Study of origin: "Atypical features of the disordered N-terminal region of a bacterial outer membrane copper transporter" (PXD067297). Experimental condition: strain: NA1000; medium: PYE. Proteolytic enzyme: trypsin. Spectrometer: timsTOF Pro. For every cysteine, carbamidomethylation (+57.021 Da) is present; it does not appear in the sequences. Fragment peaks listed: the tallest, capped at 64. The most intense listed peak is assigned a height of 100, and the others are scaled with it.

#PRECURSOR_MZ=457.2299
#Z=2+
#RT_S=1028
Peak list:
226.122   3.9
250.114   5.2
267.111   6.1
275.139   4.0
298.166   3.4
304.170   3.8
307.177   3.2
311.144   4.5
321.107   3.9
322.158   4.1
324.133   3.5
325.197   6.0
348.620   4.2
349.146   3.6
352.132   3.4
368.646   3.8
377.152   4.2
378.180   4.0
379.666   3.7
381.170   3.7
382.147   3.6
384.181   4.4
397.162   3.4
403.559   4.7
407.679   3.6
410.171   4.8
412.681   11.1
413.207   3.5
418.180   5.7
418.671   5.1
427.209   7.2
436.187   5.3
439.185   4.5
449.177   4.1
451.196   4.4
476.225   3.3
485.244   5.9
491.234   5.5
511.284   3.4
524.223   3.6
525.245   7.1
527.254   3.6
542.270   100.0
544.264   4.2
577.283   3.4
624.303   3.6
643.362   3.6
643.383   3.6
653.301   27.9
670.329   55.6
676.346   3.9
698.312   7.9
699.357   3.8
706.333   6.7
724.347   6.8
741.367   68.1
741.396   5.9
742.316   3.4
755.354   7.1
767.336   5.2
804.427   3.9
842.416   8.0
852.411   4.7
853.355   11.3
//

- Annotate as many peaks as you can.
  485.244 [y(3)]; 525.245 [y(4)-NH3]; 542.270 [y(4)]; 653.301 [y(5)-NH3]; 670.329 [y(5)]; 724.347 [y(6)-NH3]; 741.367 [y(6)]; 842.416 [y(7)]

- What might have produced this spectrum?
  ATAQGFYR - confident, 99%